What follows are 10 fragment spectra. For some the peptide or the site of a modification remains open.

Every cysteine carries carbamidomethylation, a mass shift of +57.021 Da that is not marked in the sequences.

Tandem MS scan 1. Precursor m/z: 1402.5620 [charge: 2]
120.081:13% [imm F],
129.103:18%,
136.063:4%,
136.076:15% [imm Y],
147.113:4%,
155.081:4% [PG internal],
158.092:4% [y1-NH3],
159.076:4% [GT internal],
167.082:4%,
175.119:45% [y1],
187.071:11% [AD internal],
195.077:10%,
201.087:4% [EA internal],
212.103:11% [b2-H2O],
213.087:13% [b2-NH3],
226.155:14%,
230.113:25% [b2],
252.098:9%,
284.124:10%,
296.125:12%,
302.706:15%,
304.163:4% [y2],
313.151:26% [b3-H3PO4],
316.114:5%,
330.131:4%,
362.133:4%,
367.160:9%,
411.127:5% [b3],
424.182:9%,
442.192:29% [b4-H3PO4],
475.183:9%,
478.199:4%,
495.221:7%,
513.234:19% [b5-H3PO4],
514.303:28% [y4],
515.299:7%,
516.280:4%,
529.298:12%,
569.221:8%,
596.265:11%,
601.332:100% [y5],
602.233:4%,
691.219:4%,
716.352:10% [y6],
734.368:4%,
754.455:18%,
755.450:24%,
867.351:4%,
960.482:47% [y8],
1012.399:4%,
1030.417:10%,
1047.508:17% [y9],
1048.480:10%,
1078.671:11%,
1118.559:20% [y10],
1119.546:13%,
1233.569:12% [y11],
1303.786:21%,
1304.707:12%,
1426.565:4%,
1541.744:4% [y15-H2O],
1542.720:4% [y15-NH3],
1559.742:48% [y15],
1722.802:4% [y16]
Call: TQT(+79.97)EATS(+79.97)DSYPGTADASPFDSPLER picked at isotope +1
ID confidence: about even
Runners-up: TQT(+79.97)EATSDS(+79.97)YPGTADASPFDSPLER picked at isotope +1 (less likely); TQT(+79.97)EAT(+79.97)SDSYPGTADASPFDSPLER picked at isotope +1 (less likely)
Positional isomers that this scan does not fully resolve.

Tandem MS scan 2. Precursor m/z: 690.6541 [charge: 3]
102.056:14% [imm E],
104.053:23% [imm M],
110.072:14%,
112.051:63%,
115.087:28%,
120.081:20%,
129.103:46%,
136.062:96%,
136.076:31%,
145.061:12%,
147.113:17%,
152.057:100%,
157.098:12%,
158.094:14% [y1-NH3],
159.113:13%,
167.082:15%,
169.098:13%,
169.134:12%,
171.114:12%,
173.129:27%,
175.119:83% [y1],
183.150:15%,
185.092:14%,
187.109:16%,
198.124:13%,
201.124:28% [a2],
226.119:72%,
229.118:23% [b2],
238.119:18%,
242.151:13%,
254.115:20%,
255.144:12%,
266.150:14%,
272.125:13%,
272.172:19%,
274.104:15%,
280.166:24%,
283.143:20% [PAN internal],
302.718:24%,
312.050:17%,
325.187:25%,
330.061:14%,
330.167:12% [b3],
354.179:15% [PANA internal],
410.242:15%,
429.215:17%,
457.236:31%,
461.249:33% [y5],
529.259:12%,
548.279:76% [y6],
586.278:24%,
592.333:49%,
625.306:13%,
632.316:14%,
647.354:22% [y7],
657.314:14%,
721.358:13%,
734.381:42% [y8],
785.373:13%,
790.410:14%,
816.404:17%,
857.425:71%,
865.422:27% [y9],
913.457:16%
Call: VETPST(+79.97)PANAGVMSVSGSAAR picked at isotope +1
ID confidence: about even
Runners-up: VETPS(+79.97)TPANAGVMSVSGSAAR picked at isotope +1 (less likely)
Positional isomers that this scan does not fully resolve.

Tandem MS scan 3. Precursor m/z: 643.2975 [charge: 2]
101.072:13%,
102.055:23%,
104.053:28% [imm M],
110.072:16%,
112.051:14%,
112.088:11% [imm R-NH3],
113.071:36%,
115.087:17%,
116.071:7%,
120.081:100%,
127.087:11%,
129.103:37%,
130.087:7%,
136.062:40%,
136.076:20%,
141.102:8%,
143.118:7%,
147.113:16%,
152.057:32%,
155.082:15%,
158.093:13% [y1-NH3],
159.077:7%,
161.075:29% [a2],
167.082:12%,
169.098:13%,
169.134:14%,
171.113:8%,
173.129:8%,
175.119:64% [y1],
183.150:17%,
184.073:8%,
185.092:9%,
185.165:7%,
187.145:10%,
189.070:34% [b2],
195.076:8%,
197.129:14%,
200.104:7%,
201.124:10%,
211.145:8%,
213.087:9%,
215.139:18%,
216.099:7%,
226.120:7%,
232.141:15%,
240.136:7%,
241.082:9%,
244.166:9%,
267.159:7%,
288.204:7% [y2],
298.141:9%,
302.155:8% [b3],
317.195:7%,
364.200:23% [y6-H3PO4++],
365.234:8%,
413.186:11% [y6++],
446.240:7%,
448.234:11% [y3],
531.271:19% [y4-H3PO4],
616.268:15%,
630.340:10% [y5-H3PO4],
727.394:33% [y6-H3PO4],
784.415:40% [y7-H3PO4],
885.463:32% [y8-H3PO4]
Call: GMLTGPVT(+79.97)CLR picked at isotope +1
ID confidence: almost certain
Elemental formula: C50H90N15O18PS2
Matched intensity: 34%
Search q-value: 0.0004

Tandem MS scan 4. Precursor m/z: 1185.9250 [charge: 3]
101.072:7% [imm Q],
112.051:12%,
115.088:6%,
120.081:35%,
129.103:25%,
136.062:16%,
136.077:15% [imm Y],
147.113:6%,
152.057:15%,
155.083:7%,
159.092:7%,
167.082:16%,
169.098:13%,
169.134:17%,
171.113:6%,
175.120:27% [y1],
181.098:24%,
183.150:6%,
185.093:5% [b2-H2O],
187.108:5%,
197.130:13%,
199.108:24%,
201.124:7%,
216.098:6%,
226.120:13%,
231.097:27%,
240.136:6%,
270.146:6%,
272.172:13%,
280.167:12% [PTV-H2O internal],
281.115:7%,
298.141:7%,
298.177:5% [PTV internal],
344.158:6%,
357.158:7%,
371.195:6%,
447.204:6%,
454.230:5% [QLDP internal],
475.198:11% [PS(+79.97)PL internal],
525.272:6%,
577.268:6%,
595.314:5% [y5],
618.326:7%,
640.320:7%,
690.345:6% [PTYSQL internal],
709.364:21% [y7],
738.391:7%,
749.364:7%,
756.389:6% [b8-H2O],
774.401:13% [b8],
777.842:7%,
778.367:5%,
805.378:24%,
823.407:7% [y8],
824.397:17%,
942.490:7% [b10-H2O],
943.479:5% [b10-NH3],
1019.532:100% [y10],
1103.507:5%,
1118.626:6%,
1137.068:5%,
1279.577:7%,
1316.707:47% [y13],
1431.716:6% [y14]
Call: TTSSLANVSVPS(+79.97)PLPTYSQLDPTVPVNGGYASVR picked at isotope +1
ID confidence: less likely
Runners-up: TTSSLANVSVPSPLPTY(+79.97)SQLDPTVPVNGGYASVR picked at isotope +1 (less likely); TTSSLANVSVPSPLPTYS(+79.97)QLDPTVPVNGGYASVR picked at isotope +1 (less likely)
Positional isomers that this scan does not fully resolve.

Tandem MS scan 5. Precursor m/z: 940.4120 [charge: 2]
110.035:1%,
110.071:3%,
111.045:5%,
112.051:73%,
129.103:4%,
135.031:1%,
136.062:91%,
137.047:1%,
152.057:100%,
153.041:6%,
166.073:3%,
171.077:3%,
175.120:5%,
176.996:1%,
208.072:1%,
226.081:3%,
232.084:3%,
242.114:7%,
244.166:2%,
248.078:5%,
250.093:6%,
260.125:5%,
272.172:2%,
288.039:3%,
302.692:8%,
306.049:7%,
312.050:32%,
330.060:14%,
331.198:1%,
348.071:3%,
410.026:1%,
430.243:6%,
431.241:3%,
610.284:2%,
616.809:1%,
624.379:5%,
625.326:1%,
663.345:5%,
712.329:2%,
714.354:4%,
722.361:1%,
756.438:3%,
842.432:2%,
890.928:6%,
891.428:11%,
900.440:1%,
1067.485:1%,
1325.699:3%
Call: no confident match

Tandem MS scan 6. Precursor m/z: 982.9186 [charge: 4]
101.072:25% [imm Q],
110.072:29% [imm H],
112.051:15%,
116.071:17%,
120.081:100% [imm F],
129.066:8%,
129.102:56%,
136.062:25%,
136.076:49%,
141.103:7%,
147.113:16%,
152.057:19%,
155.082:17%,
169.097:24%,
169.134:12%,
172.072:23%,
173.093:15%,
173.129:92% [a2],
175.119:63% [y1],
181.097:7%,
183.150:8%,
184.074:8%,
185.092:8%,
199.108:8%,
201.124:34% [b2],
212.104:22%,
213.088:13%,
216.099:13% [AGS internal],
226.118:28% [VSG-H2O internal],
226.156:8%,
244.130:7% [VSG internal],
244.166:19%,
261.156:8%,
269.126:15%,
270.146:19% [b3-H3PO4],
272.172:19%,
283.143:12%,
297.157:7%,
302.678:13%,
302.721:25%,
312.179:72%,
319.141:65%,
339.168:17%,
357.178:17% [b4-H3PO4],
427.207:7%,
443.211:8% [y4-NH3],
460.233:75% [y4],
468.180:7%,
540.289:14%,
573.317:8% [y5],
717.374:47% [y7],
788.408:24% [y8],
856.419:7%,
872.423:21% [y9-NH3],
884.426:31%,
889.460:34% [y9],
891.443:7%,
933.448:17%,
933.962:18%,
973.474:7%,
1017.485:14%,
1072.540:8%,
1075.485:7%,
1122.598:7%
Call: SIS(+79.97)SLGNAHQPNFDDEDAAS(+79.97)VSGHNNGGVTAGSIPGMR picked at isotope +2
ID confidence: less likely
Runners-up: SIS(+79.97)SLGNAHQPNFDDEDAASVS(+79.97)GHNNGGVTAGSIPGMR picked at isotope +2 (less likely); SISS(+79.97)LGNAHQPNFDDEDAAS(+79.97)VSGHNNGGVTAGSIPGMR picked at isotope +2 (less likely); SISS(+79.97)LGNAHQPNFDDEDAASVS(+79.97)GHNNGGVTAGSIPGMR picked at isotope +2 (less likely)
Positional isomers that this scan does not fully resolve.

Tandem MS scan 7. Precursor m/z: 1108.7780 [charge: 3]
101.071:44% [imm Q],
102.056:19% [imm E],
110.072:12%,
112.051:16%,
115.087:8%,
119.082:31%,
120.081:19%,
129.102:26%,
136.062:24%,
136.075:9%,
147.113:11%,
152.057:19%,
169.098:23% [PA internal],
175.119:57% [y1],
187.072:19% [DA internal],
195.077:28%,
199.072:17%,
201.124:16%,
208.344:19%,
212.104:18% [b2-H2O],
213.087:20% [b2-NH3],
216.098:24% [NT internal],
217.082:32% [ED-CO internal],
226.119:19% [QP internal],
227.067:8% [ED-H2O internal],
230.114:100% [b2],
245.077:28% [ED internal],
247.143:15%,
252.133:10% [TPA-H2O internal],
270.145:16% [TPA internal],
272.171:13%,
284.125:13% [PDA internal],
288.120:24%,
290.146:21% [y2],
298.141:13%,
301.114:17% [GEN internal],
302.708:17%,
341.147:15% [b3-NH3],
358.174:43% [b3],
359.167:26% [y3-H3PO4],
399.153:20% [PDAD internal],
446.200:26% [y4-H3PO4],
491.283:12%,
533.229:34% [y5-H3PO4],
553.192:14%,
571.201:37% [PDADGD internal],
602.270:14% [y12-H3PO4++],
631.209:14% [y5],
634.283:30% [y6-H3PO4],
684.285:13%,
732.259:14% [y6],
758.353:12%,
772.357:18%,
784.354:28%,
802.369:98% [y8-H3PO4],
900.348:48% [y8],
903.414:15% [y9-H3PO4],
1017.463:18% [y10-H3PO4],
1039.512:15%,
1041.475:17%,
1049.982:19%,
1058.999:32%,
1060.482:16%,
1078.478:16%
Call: TQQPDADGDIVLT(+79.97)DVEDEGENTPATSSS(+79.97)DR picked at isotope +2
ID confidence: more likely than not
Runners-up: TQQPDADGDIVLT(+79.97)DVEDEGENTPATSS(+79.97)SDR picked at isotope +2 (less likely)
Positional isomers that this scan does not fully resolve.

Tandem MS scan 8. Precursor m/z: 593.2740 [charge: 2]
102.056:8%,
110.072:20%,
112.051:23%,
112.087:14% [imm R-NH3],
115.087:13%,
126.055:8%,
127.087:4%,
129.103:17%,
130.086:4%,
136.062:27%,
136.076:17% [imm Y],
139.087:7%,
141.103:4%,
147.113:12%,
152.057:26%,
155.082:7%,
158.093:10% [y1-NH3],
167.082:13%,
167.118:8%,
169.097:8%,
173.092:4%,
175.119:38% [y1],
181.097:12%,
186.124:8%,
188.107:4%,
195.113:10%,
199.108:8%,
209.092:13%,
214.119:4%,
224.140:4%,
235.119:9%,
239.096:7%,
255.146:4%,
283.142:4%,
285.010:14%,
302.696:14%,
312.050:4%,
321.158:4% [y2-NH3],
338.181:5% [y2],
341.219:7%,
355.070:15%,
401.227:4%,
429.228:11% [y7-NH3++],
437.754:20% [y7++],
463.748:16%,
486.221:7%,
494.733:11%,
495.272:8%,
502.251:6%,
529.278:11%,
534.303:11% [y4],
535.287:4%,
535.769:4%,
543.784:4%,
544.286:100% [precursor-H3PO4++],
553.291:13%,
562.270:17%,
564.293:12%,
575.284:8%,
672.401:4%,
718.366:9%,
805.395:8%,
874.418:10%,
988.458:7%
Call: S(+79.97)GSPSRPVYR
ID confidence: less likely
Runners-up: TPS(+79.97)M(+15.99)LVTSPR picked at isotope +1 (less likely); T(+79.97)PSM(+15.99)LVTSPR picked at isotope +1 (less likely)

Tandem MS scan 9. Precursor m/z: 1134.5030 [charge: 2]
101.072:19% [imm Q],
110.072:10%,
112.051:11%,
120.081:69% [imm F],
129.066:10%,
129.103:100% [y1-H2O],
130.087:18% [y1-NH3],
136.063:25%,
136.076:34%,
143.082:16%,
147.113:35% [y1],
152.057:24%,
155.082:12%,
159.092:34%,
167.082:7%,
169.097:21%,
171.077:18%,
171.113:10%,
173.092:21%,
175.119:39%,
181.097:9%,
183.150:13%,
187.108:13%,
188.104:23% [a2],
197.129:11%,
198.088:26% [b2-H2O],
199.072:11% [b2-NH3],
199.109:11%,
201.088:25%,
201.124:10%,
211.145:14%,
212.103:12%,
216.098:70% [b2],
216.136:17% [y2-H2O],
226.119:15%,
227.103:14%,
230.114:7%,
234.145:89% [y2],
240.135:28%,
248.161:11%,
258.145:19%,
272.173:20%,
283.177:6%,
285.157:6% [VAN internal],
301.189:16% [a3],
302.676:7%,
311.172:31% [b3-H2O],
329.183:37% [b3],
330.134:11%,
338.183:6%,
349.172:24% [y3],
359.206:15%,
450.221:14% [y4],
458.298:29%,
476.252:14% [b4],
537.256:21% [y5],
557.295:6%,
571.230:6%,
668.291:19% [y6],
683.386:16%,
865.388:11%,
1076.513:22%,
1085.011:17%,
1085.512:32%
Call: NTLFTQVANRNS(+79.97)GDMSTDSK picked at isotope +2
ID confidence: more likely than not
Runners-up: NTLFT(+79.97)QVANRNSGDMSTDSK picked at isotope +2 (less likely)
Positional isomers that this scan does not fully resolve.

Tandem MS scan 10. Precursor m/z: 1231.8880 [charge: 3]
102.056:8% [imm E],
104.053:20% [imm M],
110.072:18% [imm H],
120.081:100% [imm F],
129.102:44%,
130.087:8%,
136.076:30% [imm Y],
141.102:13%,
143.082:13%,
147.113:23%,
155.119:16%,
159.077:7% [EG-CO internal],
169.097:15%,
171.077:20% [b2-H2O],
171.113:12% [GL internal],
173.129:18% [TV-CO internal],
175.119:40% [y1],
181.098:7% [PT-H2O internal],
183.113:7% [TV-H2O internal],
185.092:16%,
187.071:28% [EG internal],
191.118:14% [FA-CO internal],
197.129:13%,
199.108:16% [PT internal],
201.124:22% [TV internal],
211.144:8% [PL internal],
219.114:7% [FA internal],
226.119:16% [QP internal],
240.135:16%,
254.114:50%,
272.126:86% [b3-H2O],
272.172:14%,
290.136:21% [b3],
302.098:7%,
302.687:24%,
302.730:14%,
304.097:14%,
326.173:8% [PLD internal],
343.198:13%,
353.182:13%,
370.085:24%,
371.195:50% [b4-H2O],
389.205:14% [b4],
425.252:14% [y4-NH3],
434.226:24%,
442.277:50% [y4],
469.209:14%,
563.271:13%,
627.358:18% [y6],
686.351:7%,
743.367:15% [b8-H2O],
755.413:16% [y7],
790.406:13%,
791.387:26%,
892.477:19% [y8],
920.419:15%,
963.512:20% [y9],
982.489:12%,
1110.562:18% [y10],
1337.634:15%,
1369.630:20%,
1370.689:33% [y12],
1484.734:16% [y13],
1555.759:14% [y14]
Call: STTVVSEGNPLDESM(+15.99)S(+79.97)PTAHANPYFAHQGQPGLR picked at isotope +2
ID confidence: about even
Runners-up: STTVVS(+79.97)EGNPLDESM(+15.99)SPTAHANPYFAHQGQPGLR picked at isotope +2 (less likely); STTVVSEGNPLDES(+79.97)M(+15.99)SPTAHANPYFAHQGQPGLR picked at isotope +2 (less likely); STTVVSEGNPLDESM(+15.99)SPT(+79.97)AHANPYFAHQGQPGLR picked at isotope +2 (less likely)
Positional isomers that this scan does not fully resolve.

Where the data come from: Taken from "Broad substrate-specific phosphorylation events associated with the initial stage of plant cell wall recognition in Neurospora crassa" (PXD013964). Sampled organism(s): Neurospora crassa. The proteins underwent trypsin digestion. What were the spectra measured on? Q Exactive.